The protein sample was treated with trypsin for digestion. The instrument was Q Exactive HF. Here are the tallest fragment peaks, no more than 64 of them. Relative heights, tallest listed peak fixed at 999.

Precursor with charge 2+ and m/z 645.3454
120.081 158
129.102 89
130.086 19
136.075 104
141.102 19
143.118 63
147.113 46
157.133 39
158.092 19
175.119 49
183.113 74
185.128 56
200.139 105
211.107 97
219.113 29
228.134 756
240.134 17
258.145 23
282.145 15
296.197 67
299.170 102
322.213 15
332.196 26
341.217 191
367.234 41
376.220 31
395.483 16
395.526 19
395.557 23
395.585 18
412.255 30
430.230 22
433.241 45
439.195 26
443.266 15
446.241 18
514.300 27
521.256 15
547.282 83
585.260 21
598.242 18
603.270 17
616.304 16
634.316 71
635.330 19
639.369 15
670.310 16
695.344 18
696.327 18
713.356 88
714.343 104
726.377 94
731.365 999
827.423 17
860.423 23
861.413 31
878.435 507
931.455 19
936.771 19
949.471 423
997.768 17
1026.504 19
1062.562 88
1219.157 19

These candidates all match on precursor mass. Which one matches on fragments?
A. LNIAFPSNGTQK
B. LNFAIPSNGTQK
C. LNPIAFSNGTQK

The answer is LNIAFPSNGTQK, option A. How many b and y ions match? 12 for A, 9 for B and 7 for C.

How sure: confident, 99%
Interpreted peaks: 120.08 imm F | 129.10 y1-H2O | 130.09 y1-NH3 | 147.11 y1 | 157.13 int IA-CO | 185.13 int IA | 200.14 a2 | 211.11 b2-NH3 | 219.11 int AF | 228.13 b2 | 258.15 y2-NH3 | 299.17 int NIA | 332.20 int IAF | 341.22 b3 | 376.22 y3 | 412.26 b4 | 433.24 y4 | 446.24 int NIAF | 547.28 y5 | 585.26 int PSNGTQ | 616.30 y6-H2O | 634.32 y6 | 713.36 y7-H2O | 714.34 y7-NH3 | 726.38 b7-NH3 | 731.37 y7 | 860.42 y8-H2O | 861.41 y8-NH3 | 878.44 y8 | 931.46 y9-H2O | 949.47 y9 | 1062.56 y10